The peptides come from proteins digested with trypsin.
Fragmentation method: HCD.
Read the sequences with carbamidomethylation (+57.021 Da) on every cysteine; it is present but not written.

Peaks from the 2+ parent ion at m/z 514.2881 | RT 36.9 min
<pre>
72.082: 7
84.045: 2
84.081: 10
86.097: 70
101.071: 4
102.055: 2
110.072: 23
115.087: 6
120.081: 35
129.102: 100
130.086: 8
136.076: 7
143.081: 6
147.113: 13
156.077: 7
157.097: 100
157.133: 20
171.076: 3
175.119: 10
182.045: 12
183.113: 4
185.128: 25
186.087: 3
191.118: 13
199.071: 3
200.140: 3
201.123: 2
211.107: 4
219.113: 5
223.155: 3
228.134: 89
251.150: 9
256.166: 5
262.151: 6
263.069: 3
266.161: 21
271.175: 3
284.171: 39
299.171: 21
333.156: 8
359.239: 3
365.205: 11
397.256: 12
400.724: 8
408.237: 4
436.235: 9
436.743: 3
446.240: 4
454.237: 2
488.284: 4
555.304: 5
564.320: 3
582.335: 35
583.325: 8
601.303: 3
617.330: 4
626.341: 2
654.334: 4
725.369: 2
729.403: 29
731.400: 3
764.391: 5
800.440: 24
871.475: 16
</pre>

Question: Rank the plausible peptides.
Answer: {"(carb)-LAAFGQLHK": "high"}

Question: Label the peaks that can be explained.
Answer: 84.045 imm(Q-NH3), 84.081 imm(K-NH3), 86.097 imm(L/I), 101.071 imm(Q), 110.072 imm(H), 115.087 internal-AA-CO, 120.081 imm(F), 129.102 a1, 130.086 y1-NH3, 143.081 internal-AA, 147.113 y1, 157.097 b1, 186.087 internal-GQ, 191.118 internal-AF-CO, 200.140 a2, 219.113 internal-AF, 223.155 internal-LH-CO, 228.134 b2, 251.150 internal-LH, 266.161 y2-H2O, 271.175 a3, 284.171 y2, 299.171 b3, 333.156 internal-FGQ, 365.205 y6++, 397.256 y3, 400.724 y7++, 446.240 b4, 582.335 y5, 729.403 y6, 800.440 y7, 871.475 y8

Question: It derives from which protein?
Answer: Interleukin enhancer-binding factor 3 (ILF3, Q12906), residues 324 to 332.

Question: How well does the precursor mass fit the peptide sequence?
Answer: From the calculated m/z, 514.2878, an error of +0.6 ppm follows.

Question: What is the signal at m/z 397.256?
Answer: Assignment for m/z 397.256: y3, i.e. the last 3 residues (LHK), charge 1+.

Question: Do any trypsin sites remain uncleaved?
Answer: No missed sites.